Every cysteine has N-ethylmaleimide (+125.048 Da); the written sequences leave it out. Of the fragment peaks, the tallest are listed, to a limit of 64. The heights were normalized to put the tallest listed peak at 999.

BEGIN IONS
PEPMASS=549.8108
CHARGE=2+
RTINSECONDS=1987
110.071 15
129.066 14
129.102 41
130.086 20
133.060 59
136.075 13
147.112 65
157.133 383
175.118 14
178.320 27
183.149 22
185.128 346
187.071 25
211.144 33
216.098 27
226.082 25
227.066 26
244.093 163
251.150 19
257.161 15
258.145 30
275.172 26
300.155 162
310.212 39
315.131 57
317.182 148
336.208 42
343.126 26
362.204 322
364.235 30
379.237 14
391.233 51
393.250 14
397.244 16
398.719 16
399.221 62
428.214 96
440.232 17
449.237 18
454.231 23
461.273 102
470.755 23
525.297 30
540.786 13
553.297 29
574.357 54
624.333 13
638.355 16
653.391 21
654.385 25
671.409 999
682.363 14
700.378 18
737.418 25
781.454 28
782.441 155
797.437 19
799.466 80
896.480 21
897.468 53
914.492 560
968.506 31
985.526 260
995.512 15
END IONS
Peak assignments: y1-H2O 129.102, y1-NH3 130.086, y1 147.112, a2 157.133, internal PL-CO 183.149, b2 185.128, internal AD 187.071, internal PL 211.144, internal SQ 216.098, internal DQ 244.093, y2-H2O 257.161, y2-NH3 258.145, y2 275.172, b3 300.155, internal PLV 310.212, internal ADQ 315.131, y6^2 336.208, y3 362.204, y7-H2O^2 391.233, internal PLVS 397.244, b4 428.214, y8-NH3^2 449.237, internal DQPL 454.231, y4 461.273, y5 574.357, b6 638.355, y6-NH3 654.385, y6 671.409, b7 737.418, y7-H2O 781.454, y7-NH3 782.441, y7 799.466, y8-H2O 896.480, y8-NH3 897.468, y8 914.492, y9-NH3 968.506, y9 985.526
Putative peptide: IADQPLVSQK
Probability correct: 0.50
Other possibilities: LADQPLVSQK, 0.50

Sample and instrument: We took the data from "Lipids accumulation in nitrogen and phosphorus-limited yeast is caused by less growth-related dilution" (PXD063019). Species in the dataset: Yarrowia lipolytica and Rhodotorula toruloides. Sample details: strain: IFO0880; material: cells; method: label-free data-dependent acquisition, Orbitrap Fusion Lumos. Proteolysis: trypsin. MS2 fragmentation method: HCD.